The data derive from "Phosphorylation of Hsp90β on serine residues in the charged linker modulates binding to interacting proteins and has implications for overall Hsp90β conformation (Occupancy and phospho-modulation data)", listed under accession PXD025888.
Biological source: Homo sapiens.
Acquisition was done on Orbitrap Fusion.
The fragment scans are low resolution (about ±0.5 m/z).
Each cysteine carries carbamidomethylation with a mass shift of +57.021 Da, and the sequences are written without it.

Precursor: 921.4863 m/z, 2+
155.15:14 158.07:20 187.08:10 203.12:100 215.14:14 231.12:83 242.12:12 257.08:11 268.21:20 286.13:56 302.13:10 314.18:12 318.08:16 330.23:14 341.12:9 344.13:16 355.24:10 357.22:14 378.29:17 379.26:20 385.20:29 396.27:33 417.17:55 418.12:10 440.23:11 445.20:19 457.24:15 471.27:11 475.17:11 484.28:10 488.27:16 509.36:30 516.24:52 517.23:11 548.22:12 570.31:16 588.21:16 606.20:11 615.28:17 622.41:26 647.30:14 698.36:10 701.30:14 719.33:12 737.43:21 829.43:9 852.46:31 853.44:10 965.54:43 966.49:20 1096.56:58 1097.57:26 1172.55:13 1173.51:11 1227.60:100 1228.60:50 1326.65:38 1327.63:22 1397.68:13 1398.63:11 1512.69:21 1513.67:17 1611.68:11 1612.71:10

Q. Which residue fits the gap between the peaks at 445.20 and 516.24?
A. A difference of 71.04 is observed; it matches alanine (A), residue mass 71.04.

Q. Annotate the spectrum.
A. 155.15 (y1 +K[Label:13C(6)15N(2)]); 268.21 (y2 +L); 396.27 (y3 +Q); 509.36 (y4 +L); 622.41 (y5 +L); 737.43 (y6 +D); 852.46 (y7 +D); 965.54 (y8 +L); 1096.56 (y9 +M); 1227.60 (y10 +M); 1326.65 (y11 +V); 1397.68 (y12 +A); 1512.69 (y13 +D); 1611.68 (y14 +V); 231.12 (b2 +MV); 330.23 (b3 +V); 445.20 (b4 +D); 516.24 (b5 +A); 615.28 (b6 +V); 378.29 (y3-H2O); 379.26 (y3-NH3); 719.33 (y6-H2O); 203.12 (a2); 302.13 (a3); 417.17 (a4); 488.27 (a5); 517.23 (b5 M+1); 853.44 (y7 M+1); 966.49 (y8 M+1); 1097.57 (y9 M+1); 1228.60 (y10 M+1); 1327.63 (y11 M+1); 1398.63 (y12 M+1); 1513.67 (y13 M+1); 1612.71 (y14 M+1)

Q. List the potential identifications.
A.
- MVVDAVMMLDDLLQLK[Label:13C(6)15N(2)] - high

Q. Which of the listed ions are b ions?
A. b2, b3, b4, b5 and b6.